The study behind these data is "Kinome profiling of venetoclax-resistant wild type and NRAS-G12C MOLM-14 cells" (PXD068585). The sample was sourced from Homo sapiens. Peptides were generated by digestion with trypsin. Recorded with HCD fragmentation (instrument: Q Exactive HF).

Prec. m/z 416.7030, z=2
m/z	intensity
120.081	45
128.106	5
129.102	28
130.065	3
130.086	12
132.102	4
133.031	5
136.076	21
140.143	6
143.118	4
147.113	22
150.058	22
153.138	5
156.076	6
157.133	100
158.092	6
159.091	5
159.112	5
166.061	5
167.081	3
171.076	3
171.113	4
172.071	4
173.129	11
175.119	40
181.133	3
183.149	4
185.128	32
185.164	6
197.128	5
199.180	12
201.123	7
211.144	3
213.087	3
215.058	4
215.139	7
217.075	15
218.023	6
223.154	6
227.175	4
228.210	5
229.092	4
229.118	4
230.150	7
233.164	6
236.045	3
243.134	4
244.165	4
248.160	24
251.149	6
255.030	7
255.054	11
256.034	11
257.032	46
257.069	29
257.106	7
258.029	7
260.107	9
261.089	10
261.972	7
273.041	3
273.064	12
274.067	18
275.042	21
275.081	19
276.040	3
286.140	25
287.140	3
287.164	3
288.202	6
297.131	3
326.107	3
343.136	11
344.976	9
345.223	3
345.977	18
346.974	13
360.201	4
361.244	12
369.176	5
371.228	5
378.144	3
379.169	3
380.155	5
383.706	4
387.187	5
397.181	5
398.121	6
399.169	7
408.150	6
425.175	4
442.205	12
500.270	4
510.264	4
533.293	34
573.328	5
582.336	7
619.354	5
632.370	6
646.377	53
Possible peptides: {"NGGNVLQM": "tentative, 60%"}
Measured neutral mass: 831.391 Da
Peak identities: y1 at 150.058; b5 at 442.205; b4 at 343.136; y2-17 at 261.089; y2-18 at 260.107; b5-17 at 425.175; b2 at 172.071; b3 at 229.092; b4-17 at 326.107